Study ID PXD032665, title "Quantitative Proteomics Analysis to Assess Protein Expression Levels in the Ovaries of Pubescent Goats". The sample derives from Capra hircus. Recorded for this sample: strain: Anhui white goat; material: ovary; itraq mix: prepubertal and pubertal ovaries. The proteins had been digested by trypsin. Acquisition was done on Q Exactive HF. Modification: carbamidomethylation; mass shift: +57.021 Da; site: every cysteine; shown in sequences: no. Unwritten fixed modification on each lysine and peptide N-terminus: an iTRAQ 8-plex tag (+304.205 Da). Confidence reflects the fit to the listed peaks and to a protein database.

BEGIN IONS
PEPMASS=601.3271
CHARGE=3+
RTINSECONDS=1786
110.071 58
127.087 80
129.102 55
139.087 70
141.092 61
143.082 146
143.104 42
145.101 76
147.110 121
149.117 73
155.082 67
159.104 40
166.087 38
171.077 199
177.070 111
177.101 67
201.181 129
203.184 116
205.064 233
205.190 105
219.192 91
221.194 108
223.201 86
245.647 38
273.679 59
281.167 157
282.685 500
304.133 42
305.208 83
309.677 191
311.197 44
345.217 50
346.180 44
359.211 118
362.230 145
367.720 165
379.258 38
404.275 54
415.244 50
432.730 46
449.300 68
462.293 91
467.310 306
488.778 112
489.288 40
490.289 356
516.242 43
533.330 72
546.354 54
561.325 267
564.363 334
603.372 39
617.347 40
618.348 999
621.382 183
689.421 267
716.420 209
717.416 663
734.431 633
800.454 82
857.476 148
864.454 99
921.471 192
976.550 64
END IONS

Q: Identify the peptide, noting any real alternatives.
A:
1. GQAGVM[Oxidation]GFP[Oxidation]GP[Oxidation]K | 0.90

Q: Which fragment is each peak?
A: 143.082 [internal P[Oxidation]G-CO], 171.077 [internal P[Oxidation]G], 177.070 [internal M[Oxidation]G-CO], 205.064 [internal M[Oxidation]G], 282.685 [y2^2+], 304.133 [internal GVM[Oxidation]], 305.208 [tag ion], 311.197 [y3^2+], 359.211 [y4-NH3^2+], 362.230 [b1], 367.720 [y4^2+], 462.293 [a2], 490.289 [b2], 533.330 [a3], 546.354 [y2-H2O], 561.325 [b3], 564.363 [y2], 603.372 [y3-H2O], 618.348 [b4], 621.382 [y3], 689.421 [a5], 716.420 [y4-H2O], 717.416 [b5], 734.431 [y4], 800.454 [b6-CH4SO], 857.476 [b7-CH4SO], 864.454 [b6], 921.471 [b7]

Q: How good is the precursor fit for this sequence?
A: Referenced to the computed m/z of 601.3291, the error is -3.3 ppm.

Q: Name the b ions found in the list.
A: b1, b2, b3, b4, b5, b6 and b7.